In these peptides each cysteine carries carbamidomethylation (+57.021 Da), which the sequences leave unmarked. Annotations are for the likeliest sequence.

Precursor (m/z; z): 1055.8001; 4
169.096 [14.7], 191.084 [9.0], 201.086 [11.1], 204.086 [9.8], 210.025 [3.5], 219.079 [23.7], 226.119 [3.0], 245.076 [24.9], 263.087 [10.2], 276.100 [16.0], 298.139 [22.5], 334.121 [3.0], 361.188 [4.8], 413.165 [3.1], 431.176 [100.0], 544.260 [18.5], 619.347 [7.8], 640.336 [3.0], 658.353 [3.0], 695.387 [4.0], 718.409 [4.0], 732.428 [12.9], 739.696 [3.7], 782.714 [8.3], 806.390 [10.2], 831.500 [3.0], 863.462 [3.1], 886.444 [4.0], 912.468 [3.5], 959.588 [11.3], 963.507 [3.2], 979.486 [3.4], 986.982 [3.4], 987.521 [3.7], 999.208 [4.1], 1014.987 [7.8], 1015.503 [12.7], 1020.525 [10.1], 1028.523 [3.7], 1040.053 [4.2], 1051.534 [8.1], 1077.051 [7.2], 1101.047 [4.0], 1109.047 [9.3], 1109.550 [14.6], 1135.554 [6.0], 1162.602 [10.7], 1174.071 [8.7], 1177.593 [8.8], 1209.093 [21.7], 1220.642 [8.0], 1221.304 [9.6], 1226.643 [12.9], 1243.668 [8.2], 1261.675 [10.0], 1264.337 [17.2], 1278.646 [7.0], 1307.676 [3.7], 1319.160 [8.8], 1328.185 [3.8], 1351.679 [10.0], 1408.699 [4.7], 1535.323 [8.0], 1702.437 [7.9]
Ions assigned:
263.087: y2 +ED
334.121: y3 +A
431.176: y4 +P
544.260: y5 +L
886.444: y8 +DKV
1162.602: y10 +YL
1261.675: y11 +V
695.387: y12(2+) +K
1221.304: y32(3+)
219.079: b2 +M[+15.9949]A
276.100: b3 +G
1051.534: b19(2+)
1109.047: b20(2+) +D
739.696: b20(3+)
782.714: b21(3+) +E
1209.093: b22(2+) +A
806.390: b22(3+)
245.076: y2-18
413.165: y4-18
1243.668: y11-18
658.353: b7-64
1015.503: b10-64
191.084: a2
169.096: internal PA
201.086: internal EA
298.139: internal PAE
1109.550: b20(2+) M+1
Best hit: M[+15.9949]AGLGLYGHYVRPHVGTYLDEAITSIKVYLDKVLPAED, probability 90%
Modifications: oxidation on M1; Mass error: +1.2 ppm; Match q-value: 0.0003; Source protein: Apolipoprotein A-II (apoa2, A0A1S3N7Q2); Position in protein: 106-143

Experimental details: Sample from Salmo salar. Atlantic salmon were fed a fishmeal control diet or diets with soybean meal and/or Candida utilis yeast to study distal intestine responses and plasma proteome changes. Plasma from four fish per diet (fishmeal, soybean meal, soybean meal plus 200 g/kg C. utilis, fishmeal plus 200 g/kg C. utilis) was sampled after 30 days of feeding and analysed by label-free proteomics. Conditions of this sample: material: blood plasma. Digestion of the proteins employed trypsin. MS instrument: Q Exactive.